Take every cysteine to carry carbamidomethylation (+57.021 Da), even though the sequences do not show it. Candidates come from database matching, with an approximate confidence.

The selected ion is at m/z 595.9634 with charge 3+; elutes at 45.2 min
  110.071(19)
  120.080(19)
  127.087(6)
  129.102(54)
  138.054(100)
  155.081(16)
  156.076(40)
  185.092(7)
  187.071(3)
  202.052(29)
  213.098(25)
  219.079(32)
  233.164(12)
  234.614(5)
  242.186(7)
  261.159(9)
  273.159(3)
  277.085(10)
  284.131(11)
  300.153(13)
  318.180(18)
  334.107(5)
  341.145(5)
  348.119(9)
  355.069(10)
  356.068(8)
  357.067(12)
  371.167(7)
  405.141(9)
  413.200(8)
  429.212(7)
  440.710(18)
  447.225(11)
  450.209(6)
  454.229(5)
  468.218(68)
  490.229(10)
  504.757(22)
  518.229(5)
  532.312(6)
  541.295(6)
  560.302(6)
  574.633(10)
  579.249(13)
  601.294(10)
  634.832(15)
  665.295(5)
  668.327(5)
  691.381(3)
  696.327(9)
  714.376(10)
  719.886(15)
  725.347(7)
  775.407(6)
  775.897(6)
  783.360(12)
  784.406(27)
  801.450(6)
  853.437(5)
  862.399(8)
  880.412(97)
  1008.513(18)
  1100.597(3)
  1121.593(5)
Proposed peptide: AM[+15.9949]EGIFIKPSVEPSAGH (prob. 99%)
Mods: oxidation on M2
Molecular formula: C79H124N20O25S
Mass error: -4.7 ppm
Matched intensity: 72%
Protein: Stromal cell-derived factor 2-like protein 1 (SDF2L1, Q9HCN8)
Location: 202-218
Measured neutral mass: 1784.868 Da
Order not fixed by the main ion series: A1-M2, V11-E12
Fragment ions: 156.076 y1, 213.098 y2, 284.131 y3, 371.167 y4, 468.218 y5, 234.614 y5(2+), 696.327 y7, 783.360 y8, 880.412 y9, 440.710 y9(2+), 1008.513 y10, 504.757 y10(2+), 1121.593 y11, 634.832 y12(2+), 691.381 y13(2+), 719.886 y14(2+), 784.406 y15(2+), 219.079 b2, 348.119 b3, 405.141 b4, 518.229 b5, 665.295 b6, 450.209 y5-H2O, 579.249 y6-H2O, 862.399 y9-H2O, 775.407 y15-H2O(2+), 775.897 y15-NH3(2+), 155.081 b2-CH4SO, 341.145 b4-CH4SO, 454.229 b5-CH4SO, 601.294 b6-CH4SO, 714.376 b7-CH4SO, 490.229 a5, 574.633 precursor-CH4SO(3+), 185.092 int(PS), 187.071 int(EG), 233.164 int(IF-CO), 242.186 int(IK), 261.159 int(IF), 277.085 int(M[+15.9949]E), 300.153 int(EGI), 318.180 int(GIF), 334.107 int(M[+15.9949]EG), 413.200 int(PSVE), 447.225 int(EGIF), 110.071 immonium H, 120.080 immonium F

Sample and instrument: Species sampled: Homo sapiens. Fragmentation by HCD.